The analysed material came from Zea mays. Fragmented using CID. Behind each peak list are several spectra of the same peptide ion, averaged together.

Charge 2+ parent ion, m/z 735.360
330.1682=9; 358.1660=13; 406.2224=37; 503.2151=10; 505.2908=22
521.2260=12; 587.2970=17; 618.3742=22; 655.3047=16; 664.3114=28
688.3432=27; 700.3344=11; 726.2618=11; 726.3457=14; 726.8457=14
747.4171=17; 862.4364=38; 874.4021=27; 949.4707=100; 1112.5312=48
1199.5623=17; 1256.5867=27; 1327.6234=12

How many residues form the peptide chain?
Length: 15 residues.

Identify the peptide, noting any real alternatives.
AAAGSYSDELVSTAK
Estimated probability: 99%

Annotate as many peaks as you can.
- 406.22: y4
- 505.29: y5
- 618.37: y6
- 747.42: y7
- 862.44: y8
- 949.47: y9
- 1112.53: y10
- 1199.56: y11
- 1256.59: y12
- 1327.62: y13
- 664.31: y13²⁺
- 358.17: b5
- 521.23: b6
- 655.30: y13-H2O²⁺
- 503.22: b6-H2O
- 330.17: a5
- 726.35: p-H2O²⁺
- 726.85: p-NH3²⁺

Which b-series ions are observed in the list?
b5 and b6.